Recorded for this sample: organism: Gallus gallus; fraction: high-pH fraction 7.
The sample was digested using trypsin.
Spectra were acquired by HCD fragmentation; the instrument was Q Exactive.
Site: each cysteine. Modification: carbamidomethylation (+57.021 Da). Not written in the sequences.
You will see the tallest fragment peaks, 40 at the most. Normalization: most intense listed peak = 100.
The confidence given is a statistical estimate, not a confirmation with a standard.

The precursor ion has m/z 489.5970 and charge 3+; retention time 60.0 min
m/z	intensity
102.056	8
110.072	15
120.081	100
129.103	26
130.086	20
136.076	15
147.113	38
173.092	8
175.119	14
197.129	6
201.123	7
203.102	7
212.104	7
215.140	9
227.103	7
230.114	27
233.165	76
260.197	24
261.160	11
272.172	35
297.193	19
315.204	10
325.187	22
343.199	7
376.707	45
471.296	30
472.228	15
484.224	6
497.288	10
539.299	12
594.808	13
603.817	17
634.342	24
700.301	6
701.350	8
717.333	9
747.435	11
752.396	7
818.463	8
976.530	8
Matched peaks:
y1: 147.113
y4: 497.288
y5: 634.342
y6: 747.435
y7: 818.463
y9: 976.530
y10++: 539.299
y11++: 603.817
b2: 261.160
y1-H2O: 129.103
y1-NH3: 130.086
y3-NH3: 343.199
y11-H2O++: 594.808
a2: 233.165
int. SAA-H2O: 212.104
int. SAA: 230.114
immonium E: 102.056
immonium H: 110.072
immonium F: 120.081
Best candidate: FIETSAALHHNVK (confidence 99%)
Molecular formula: C66H103N19O19
Monoisotopic mass: 1465.7678 Da
Precursor mass error: +1.0 ppm
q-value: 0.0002
From protein: GTP-binding protein (RRAD, A0A8V0Y4Q3)
Species: Gallus gallus
Precursor neutral mass: 1465.769 Da
Order taken from the database: F1-I2, S5-A6, H10-V12